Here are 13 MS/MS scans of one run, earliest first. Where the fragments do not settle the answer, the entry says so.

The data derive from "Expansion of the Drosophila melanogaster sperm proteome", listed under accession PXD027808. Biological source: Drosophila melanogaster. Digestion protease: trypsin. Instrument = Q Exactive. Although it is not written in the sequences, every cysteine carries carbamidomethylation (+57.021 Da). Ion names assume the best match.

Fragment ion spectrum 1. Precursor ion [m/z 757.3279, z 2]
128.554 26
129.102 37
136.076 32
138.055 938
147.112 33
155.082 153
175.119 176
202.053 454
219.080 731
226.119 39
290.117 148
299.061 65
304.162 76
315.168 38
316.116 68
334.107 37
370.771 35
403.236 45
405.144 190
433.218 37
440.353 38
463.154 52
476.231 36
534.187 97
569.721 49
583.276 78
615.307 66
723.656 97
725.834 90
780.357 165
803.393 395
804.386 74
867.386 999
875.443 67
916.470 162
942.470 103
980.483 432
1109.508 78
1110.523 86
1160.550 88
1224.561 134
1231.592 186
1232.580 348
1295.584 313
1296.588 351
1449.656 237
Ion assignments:
ion	m/z
y1 +R	175.119
y2 +E	304.162
y3 +V	403.236
y6 +TM[Oxidation]E	780.357
y7 +S	867.386
y8 +I	980.483
y9 +E	1109.508
y11 +AD	1295.584
b2 +AM[Oxidation]	219.080
b3 +A	290.117
b4 +D	405.144
b5 +E	534.187
y5-CH4SO	615.307
y7-CH4SO	803.393
y8-CH4SO	916.470
y10-CH4SO	1160.550
b2-CH4SO	155.082
b3-CH4SO	226.119
b6-CH4SO	583.276
internal ADE	316.116
internal M[Oxidation]AD	334.107
internal M[Oxidation]ADE	463.154
y11 M+1	1296.588
Suggested sequence: AM[Oxidation]ADEISTM[Oxidation]EVER
Probability: 0.99

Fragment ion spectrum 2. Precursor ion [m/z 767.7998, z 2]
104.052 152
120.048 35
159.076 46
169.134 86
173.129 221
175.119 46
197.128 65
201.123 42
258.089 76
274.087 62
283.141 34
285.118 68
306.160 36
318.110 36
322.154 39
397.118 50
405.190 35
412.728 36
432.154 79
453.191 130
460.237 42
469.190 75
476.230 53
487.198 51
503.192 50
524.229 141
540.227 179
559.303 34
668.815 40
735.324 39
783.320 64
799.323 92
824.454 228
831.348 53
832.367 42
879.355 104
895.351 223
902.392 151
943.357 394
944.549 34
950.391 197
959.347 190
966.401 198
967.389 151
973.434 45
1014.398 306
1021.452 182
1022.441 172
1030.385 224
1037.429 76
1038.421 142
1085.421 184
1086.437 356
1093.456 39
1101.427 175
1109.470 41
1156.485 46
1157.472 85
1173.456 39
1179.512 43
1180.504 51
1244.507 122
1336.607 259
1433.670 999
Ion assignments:
ion	m/z
y1 +R	175.119
y2 +M[Oxidation]	322.154
y3 +M	453.191
y4 +A	524.229
y6 +CV	783.320
y7 +C	943.357
y8 +A	1014.398
y9 +A	1085.421
y10 +A	1156.485
y5-CH4SO	559.303
y7-CH4SO	879.355
y8-CH4SO	950.391
b3-H2O	274.087
b5-H2O	432.154
b6-H2O	503.192
imm. M	104.052
Suggested sequence: GSM[Oxidation]SAAACCVAMM[Oxidation]R
Probability: 0.55
Not ruled out: GSM[Oxidation]SAAACCVAM[Oxidation]MR, 0.45

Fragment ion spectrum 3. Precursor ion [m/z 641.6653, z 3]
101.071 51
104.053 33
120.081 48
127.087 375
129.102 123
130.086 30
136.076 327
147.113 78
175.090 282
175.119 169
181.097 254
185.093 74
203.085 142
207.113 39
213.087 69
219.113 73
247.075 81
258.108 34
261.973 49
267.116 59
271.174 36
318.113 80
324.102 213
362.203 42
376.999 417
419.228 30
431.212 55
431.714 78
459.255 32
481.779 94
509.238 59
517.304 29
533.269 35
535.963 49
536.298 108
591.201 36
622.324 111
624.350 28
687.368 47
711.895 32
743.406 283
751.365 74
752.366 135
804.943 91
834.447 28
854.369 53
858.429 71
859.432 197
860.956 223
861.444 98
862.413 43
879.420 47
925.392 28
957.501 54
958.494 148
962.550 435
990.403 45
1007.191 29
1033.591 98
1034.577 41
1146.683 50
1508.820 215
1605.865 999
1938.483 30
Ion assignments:
ion	m/z
y1 +K	147.113
y4 +GAS	362.203
y5 +P	459.255
y9	962.550
y9^2	481.779
y10 +A	1033.591
y10^2	517.304
y11 +L	1146.683
y15	1508.820
y16 +P	1605.865
y16^3	535.963
y17^2 +D	860.956
b2 +AM	203.085
b3 +D	318.113
y1-H2O	129.102
y1-NH3	130.086
a2	175.090
imm. M	104.053
Suggested sequence: AMDPSSSTLAPLHRPGASK
Probability: 0.99
Likely co-fragmented peptide: YCVDPLNTGNK, 2+, precursor 640.80. Ions: b2 324.102, y4 419.228, y5 533.269, y7 743.406, y8 858.429, y9 957.501

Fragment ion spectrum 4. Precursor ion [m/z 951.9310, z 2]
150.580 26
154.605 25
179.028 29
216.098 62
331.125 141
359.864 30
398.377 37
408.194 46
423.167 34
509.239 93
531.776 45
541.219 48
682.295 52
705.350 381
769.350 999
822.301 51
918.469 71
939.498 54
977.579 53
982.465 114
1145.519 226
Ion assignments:
ion	m/z
y3 +M[Oxidation]NK	408.194
y4 +T	509.239
y6 +PY	769.350
y9 +GGV	982.465
y10 +Y	1145.519
b2 +TN	216.098
b3 +D	331.125
y9-CH4SO	918.469
b5-H2O	541.219
Suggested sequence: TNDLDAQYGGVPYTM[Oxidation]NK
Probability: 0.90

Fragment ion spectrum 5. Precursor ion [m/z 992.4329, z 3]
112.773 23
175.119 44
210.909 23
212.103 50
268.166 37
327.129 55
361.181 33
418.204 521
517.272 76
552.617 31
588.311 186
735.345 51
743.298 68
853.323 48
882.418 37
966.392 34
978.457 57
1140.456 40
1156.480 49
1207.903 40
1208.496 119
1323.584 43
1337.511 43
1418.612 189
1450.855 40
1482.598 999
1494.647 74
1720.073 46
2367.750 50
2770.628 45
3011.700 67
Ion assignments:
ion	m/z
y1 +R	175.119
y3 +GE	361.181
y4 +G	418.204
y5 +V	517.272
y6 +A	588.311
y7 +M[Oxidation]	735.345
y8 +F	882.418
y10 +CN	1156.480
y13 +PND	1482.598
b11	978.457
y13-CH4SO	1418.612
b3-H2O	268.166
internal NP	212.103
internal PND	327.129
Suggested sequence: ATIPGSHGGAECIAGNPNDCNFM[Oxidation]AVGGER
Probability: 0.90

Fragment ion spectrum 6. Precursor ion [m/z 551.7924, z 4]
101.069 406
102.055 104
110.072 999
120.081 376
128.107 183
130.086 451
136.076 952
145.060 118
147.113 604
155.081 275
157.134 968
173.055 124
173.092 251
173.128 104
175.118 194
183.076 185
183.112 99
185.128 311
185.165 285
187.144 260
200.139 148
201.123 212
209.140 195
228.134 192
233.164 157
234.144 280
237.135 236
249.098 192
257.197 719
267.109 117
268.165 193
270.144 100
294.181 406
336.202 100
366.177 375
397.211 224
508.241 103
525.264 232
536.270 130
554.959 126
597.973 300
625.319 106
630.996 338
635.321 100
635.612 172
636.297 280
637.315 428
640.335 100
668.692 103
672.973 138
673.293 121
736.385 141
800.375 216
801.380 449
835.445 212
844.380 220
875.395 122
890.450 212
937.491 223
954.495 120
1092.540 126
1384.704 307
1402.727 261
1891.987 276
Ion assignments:
ion	m/z
y1 +K	147.113
y2 +S	234.144
y3 +Y	397.211
y4 +Q	525.264
y8	954.495
y14^3	554.959
y15^3 +E	597.973
y16^3 +V	630.996
y17^3 +I	668.692
y1-NH3	130.086
y4-NH3	508.241
y5-H2O	635.321
y5-NH3	636.297
y16-NH3^2	937.491
b2-H2O	183.076
a1	102.055
a2	173.092
internal HVV	336.202
internal VEH	366.177
imm. Q	101.069
imm. H	110.072
imm. Y	136.076
Suggested sequence: EAIVEHVVHVHTSIQQYSK
Probability: 0.99

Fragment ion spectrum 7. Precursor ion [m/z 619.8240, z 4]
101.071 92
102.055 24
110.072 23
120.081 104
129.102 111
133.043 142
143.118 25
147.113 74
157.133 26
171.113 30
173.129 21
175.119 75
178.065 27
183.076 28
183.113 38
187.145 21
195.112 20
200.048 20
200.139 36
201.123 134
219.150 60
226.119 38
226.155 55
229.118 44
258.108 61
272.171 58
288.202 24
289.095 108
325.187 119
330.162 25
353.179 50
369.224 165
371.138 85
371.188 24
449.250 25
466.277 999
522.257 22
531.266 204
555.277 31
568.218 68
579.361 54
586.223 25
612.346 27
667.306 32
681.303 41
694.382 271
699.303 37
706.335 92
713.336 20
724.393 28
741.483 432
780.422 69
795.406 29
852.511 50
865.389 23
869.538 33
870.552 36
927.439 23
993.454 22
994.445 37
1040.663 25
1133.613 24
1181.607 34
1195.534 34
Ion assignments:
ion	m/z
y1 +R	175.119
y2 +P	272.171
y3 +P	369.224
y4 +P	466.277
y5 +I	579.361
y6 +D	694.382
y10	1133.613
b2 +EV	229.118
y4-NH3	449.250
b3-H2O	371.138
b5-H2O	586.223
b6-H2O	699.303
a1	102.055
a2	201.123
internal PP	195.112
internal QP	226.119
internal PK	226.155
internal CQ	289.095
internal PQTID	555.277
imm. Q	101.071
imm. C(cam)	133.043
Suggested sequence: EVCQSILCQPKPQTIDIPPPR
Probability: 0.90

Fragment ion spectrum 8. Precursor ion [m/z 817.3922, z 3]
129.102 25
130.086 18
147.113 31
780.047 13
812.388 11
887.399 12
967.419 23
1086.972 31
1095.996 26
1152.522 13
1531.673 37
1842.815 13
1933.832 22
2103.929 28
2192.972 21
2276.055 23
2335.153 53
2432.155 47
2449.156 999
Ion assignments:
ion	m/z
y1 +K	147.113
y21	2335.153
b14	1531.673
b16^2 +LE	887.399
b17 +C	1933.832
b17^2	967.419
b19 +VA	2103.929
b20^2 +S	1095.996
b21^2 +I	1152.522
y1-H2O	129.102
y1-NH3	130.086
b20-H2O^2	1086.972
Suggested sequence: DSSAGPRPEAYREDLECVASIK
Probability: 0.90

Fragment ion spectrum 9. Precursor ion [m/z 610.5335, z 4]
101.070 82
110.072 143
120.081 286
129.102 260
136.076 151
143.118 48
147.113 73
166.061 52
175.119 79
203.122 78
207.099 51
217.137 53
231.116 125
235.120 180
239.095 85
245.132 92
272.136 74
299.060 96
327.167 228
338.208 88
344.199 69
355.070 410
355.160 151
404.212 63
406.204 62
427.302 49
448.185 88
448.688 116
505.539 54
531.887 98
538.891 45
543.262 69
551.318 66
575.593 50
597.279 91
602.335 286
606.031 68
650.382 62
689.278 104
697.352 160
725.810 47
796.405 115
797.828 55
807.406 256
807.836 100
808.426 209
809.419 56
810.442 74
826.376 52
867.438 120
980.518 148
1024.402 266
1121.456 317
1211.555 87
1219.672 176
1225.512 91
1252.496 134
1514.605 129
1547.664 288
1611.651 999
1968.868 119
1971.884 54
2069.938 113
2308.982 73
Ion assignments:
ion	m/z
y1 +R	175.119
y4 +SSG	406.204
y5 +H	543.262
y5^2	272.136
y8 +GPE	826.376
y13^2	689.278
y14 +H	1514.605
y14^3	505.539
y15 +P	1611.651
y16^3 +L	575.593
y18 +ML	1968.868
y15-CH4SO	1547.664
y15-NH3^2	797.828
b4-NH3	355.160
b8-H2O	810.442
a1	101.070
parent-H2O^4	606.031
internal VML	344.199
imm. H	110.072
Suggested sequence: QSGVVMLLPHSMEGM[Oxidation]GPEHSSGR
Probability: 0.55
Not ruled out: QSGVVMLLPHSM[Oxidation]EGMGPEHSSGR, 0.35

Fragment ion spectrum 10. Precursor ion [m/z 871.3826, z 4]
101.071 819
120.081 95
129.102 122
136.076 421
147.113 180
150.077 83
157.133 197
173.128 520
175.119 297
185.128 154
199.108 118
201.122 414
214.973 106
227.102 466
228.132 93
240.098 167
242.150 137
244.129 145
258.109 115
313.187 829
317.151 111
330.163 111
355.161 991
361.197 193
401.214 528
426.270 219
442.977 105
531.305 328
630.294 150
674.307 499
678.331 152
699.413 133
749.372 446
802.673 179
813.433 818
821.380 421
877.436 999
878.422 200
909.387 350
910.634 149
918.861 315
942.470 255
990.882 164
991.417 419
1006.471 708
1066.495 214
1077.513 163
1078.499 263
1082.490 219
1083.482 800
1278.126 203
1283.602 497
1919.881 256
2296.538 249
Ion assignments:
ion	m/z
y1 +R	175.119
y2 +W	361.197
y4 +AV	531.305
y5 +M[Oxidation]	678.331
y6 +A	749.372
y8 +GA	877.436
y9 +E	1006.471
y10 +A	1077.513
b2 +AL	185.128
b3 +Q	313.187
b4 +L	426.270
b16^2	909.387
y8-CH4SO	813.433
y12-NH3^2	630.294
y18-NH3^2	991.417
a2	157.133
internal AEG-H2O	240.098
internal AEG	258.109
internal PEQ	355.161
imm. Q	101.071
imm. Y	136.076
Suggested sequence: ALQLQGCTTCHVDGM[Oxidation]EYPEQAAEGAAM[Oxidation]AVWR
Probability: 0.90
Likely co-fragmented peptide: TVEQSLNFFGTDPER, 2+, precursor 870.42. Ions: b2 201.122, b3 330.163, y3 401.214, y6 674.307, y7 821.380, y9 1082.490

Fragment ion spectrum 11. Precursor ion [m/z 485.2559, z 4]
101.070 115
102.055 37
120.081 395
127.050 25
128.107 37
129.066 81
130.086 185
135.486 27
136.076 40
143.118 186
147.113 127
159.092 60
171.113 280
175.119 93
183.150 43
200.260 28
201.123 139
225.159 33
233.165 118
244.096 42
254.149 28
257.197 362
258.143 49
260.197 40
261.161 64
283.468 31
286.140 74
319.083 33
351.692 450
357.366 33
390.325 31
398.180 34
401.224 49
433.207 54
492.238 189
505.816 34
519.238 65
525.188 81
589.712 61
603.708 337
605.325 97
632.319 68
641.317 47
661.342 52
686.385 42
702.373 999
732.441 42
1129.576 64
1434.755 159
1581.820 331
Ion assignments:
ion	m/z
y1 +K	147.113
y2 +L	260.197
y10^2	661.342
y11 +L	1434.755
y12 +F	1581.820
b2 +AG	129.066
b3 +D	244.096
y1-NH3	130.086
a2	101.070
internal GDL	286.140
internal GDLF	433.207
imm. E	102.055
imm. F	120.081
imm. W	159.092
Suggested sequence: AGDLFLKDKEWM[Oxidation]DLLK
Probability: 0.90

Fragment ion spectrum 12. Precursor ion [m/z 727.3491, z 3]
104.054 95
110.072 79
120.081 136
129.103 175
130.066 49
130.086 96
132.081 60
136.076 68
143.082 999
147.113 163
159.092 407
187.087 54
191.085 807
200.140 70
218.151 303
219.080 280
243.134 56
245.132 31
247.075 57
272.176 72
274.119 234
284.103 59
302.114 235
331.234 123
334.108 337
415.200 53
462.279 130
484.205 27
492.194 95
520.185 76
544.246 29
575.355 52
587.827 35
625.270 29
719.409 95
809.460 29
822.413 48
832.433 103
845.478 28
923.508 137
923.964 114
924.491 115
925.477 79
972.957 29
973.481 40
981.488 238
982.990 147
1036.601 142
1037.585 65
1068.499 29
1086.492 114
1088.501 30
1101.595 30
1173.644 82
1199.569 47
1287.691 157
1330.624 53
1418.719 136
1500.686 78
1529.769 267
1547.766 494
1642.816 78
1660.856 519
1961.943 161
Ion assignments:
ion	m/z
y1 +K	147.113
y2 +A	218.151
y3 +I	331.234
y4 +M	462.279
y5 +L	575.355
y7 +SF	809.460
y8 +N	923.508
y9 +L	1036.601
y10 +H	1173.644
y11 +N	1287.691
y12 +M	1418.719
y13 +E	1547.766
y14 +I	1660.856
y15^2 +W	923.964
y16 +D	1961.943
y16^2	981.488
b2 +SM	219.080
b3 +D	334.108
b4 +W	520.185
y1-H2O	129.103
y1-NH3	130.086
y2-H2O	200.140
y13-H2O	1529.769
y14-NH3^2	822.413
b16-H2O^2	972.957
a2	191.085
a4	492.194
internal IE	243.134
internal LM	245.132
internal MD	247.075
internal DW-CO	274.119
internal DW	302.114
internal DWI	415.200
imm. M	104.054
imm. H	110.072
imm. F	120.081
imm. W	159.092
Suggested sequence: SMDWIEMNHLNSFLMIAK
Probability: 0.99

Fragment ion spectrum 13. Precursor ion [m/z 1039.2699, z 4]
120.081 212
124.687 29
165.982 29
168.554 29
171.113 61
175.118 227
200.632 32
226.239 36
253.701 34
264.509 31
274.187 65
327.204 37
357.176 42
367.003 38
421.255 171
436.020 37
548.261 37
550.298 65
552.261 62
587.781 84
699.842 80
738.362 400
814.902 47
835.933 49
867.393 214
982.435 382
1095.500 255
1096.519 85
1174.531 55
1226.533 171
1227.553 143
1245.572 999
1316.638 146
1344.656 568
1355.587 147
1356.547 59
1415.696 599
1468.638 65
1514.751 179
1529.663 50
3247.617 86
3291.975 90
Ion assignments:
ion	m/z
y1 +R	175.118
y2 +V	274.187
y3 +F	421.255
y4 +E	550.298
y6 +GM	738.362
y7 +E	867.393
y8 +D	982.435
y9 +L	1095.500
y9^2	548.261
y10 +M	1226.533
y11 +E	1355.587
b9^2	552.261
b10 +A	1174.531
b10^2	587.781
b11 +A	1245.572
b12 +V	1344.656
b13 +A	1415.696
b14 +V	1514.751
b16^2 +VG	835.933
b13-NH3^2	699.842
internal AV	171.113
internal AVVG	327.204
internal NEL	357.176
imm. F	120.081
Suggested sequence: VFHNIDTEFAAVAVVGVGLEGIGFNELEMLDEGMEFVR
Probability: 0.90